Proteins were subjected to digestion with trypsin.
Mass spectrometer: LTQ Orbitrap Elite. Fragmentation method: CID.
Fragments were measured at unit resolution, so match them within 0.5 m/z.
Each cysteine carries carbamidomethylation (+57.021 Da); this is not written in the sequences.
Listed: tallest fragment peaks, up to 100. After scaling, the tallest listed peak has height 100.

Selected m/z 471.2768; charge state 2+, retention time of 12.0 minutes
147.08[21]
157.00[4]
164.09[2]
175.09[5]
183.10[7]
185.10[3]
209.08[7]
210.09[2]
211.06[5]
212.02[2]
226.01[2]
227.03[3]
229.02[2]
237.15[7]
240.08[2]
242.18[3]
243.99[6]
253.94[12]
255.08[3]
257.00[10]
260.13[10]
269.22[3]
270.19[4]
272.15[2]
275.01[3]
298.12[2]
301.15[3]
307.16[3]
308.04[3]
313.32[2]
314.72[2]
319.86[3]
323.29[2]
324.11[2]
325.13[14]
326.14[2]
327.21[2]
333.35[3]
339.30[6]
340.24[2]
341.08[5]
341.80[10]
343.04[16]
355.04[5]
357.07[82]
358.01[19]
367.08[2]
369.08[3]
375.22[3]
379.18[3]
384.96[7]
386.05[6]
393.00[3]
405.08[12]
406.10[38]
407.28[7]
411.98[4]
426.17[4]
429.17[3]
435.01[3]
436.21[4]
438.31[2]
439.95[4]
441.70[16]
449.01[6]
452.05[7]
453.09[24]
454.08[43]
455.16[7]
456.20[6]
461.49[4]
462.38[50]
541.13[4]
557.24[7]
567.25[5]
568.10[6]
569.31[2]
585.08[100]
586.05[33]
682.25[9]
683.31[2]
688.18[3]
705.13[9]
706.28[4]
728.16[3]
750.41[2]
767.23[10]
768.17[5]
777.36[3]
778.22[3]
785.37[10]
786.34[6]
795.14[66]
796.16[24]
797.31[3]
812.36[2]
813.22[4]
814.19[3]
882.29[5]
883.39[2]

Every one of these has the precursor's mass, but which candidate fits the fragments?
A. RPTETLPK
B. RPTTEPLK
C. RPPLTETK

RPTTEPLK, labeled B.

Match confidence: very strong
Assigned peaks: 147.08 y1; 260.13 y2; 357.07 y3; 688.18 y6; 785.37 y7; 253.94 b2; 355.04 b3; 585.08 b5; 682.25 b6; 341.80 b6^2+; 795.14 b7; 237.15 b2-17; 567.25 b5-18; 568.10 b5-17; 777.36 b7-18; 226.01 a2; 767.23 y7-18 or a7; 462.38 p-18^2+; 358.01 y3 isotope; 586.05 b5 isotope; 683.31 b6 isotope; 786.34 y7 isotope; 796.16 b7 isotope